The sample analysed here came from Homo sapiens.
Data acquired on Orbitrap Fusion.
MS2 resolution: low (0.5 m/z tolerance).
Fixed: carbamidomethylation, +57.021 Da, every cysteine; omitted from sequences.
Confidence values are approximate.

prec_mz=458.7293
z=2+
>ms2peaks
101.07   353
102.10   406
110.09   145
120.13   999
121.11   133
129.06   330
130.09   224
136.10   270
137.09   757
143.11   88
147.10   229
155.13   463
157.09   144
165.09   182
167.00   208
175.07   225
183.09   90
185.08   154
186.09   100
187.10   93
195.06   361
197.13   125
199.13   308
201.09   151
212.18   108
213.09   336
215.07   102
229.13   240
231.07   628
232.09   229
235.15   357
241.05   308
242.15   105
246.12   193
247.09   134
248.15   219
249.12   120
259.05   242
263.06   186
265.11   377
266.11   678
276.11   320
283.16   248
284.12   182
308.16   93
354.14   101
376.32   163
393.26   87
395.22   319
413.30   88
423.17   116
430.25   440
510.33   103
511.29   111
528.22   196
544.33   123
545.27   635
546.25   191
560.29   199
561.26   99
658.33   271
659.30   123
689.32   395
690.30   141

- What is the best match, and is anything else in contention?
  EELDFQK[Label:13C(6)15N(2)]
Posterior probability: 99%

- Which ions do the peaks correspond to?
  102.10  a1
120.13  immonium F
137.09  y1-H2O
155.13  y1
231.07  a2
241.05  b2-H2O
259.05  b2
265.11  y2-H2O
283.16  y2
354.14  b3-H2O
430.25  y3
528.22  y4-NH3
545.27  y4
546.25  y4 iso1
658.33  y5
659.30  y5 iso1

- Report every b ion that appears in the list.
  b2.

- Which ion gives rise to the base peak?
  m/z 120.13 is assigned as immonium F, that is, the immonium ion of phenylalanine.

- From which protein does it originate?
  Prelamin-A/C (LMNA, P02545), residues 202 to 208.